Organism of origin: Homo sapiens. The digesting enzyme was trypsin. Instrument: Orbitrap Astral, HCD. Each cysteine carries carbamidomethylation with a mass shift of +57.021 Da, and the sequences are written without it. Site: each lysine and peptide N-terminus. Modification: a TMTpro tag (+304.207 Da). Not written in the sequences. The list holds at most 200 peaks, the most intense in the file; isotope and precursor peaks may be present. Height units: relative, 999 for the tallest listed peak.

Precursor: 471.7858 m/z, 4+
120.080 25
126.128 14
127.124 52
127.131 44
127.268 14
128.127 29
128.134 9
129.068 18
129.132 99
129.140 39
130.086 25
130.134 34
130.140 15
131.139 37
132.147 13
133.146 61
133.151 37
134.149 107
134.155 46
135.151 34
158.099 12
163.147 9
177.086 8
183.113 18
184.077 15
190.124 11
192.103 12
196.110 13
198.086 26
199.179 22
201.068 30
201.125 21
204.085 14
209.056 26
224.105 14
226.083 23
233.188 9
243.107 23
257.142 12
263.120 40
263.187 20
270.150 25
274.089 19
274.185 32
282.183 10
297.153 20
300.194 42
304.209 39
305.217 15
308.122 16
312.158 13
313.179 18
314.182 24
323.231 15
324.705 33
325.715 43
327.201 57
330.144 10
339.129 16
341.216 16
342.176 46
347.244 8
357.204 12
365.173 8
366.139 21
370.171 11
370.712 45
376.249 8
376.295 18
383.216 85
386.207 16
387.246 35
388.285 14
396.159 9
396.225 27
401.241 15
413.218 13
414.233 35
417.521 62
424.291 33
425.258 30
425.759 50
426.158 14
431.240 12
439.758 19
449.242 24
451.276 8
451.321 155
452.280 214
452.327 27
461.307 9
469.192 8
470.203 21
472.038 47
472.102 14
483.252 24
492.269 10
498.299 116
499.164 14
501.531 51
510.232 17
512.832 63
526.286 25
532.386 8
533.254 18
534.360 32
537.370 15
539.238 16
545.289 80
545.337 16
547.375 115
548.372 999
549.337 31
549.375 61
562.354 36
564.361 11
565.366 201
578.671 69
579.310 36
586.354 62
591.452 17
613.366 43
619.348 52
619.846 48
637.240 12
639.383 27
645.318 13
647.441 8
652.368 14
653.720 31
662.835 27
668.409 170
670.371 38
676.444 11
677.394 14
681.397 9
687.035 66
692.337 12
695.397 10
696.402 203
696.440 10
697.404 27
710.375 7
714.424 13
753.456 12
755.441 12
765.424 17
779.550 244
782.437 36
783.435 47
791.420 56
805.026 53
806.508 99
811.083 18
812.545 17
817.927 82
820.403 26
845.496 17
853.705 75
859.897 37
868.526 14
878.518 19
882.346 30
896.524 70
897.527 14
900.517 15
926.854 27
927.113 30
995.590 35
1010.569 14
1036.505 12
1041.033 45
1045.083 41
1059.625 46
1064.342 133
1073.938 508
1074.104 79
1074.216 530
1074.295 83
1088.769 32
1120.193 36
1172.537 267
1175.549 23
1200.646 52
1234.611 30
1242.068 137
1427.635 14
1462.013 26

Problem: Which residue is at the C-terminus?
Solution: Lysine, K.

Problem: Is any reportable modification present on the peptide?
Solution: Modifications to report: none.

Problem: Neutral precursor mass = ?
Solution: It is 1883.114 Da, since (m/z − 1.00728) × 4 gives that value.

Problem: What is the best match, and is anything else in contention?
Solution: FLMSLVNQVPK
Chance of being right: 99%
Lower-ranked matches: none in contention

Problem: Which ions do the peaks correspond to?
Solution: {"120.080": "imm(F)", "126.128": "reporter ion", "127.124": "reporter ion", "127.131": "reporter ion", "128.127": "reporter ion", "128.134": "reporter ion", "129.132": "reporter ion", "129.140": "reporter ion", "130.134": "reporter ion", "130.140": "reporter ion", "131.139": "reporter ion", "132.147": "reporter ion", "133.146": "reporter ion", "133.151": "reporter ion", "134.149": "reporter ion", "134.155": "reporter ion", "135.151": "reporter ion", "282.183": "int(SLV-H2O)", "300.194": "int(SLV)", "327.201": "int(LVN)", "342.176": "int(VNQ)", "414.233": "int(SLVN)", "424.291": "a1", "451.321": "y1", "452.280": "b1", "452.327": "y1 M+1", "537.370": "a2", "548.372": "y2", "549.375": "y2 M+1", "565.366": "b2", "586.354": "y8-NH3^2", "647.441": "y3", "668.409": "a3", "696.402": "b3", "697.404": "b3 M+1", "755.441": "a4", "765.424": "b4-H2O", "783.435": "b4", "868.526": "a5", "878.518": "b5-H2O", "896.524": "b5", "897.527": "b5 M+1", "995.590": "b6"}

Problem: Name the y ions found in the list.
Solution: y1, y2 and y3.

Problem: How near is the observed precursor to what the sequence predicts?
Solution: Error -3.1 ppm vs. calculated m/z 471.7873.

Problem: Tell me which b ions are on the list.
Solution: b1, b2, b3, b4, b5 and b6.

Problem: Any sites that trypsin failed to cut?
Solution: No missed cleavages.